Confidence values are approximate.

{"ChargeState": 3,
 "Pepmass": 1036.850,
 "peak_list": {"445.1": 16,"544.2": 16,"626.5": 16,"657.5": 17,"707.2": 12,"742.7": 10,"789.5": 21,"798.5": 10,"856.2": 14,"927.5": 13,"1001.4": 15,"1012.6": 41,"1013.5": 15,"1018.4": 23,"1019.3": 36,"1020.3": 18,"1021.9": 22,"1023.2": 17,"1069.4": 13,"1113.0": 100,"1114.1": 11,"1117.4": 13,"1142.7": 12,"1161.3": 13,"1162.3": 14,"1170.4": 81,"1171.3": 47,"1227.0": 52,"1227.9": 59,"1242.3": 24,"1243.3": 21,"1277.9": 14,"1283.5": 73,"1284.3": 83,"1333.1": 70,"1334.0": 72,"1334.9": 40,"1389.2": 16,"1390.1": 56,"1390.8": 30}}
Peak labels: 626.5 y6, 789.5 y7 +Y, 1142.7 y10 +ESH, 1018.4 y16++, 1069.4 y17++ +T, 1113.0 y18++ +S, 1170.4 y19++ +D, 1227.0 y20++ +I, 1283.5 y21++ +L, 1333.1 y22++ +V, 1389.2 y23++ +I, 445.1 b3 +[Carbamidomethyl]-NC[Carbamidomethyl]I, 544.2 b4 +V, 657.5 b5 +L, 1242.3 b19++, 1277.9 b20++ +A, 1334.0 b21++ +L
Possible sequences:
#1 [Carbamidomethyl]-NC[Carbamidomethyl]IVLIDSTPYRQWYESHYALPLGR (confidence 90%)
Chemical formula: C141H210N38O40S | Calculated monoisotopic mass: 3107.5287 Da | Matched intensity: 51% | Observed mass: 3107.528 Da

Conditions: Species in the dataset: Homo sapiens and Mus musculus. For digestion, trypsin was used. The fragment scans are low resolution (about ±0.5 m/z).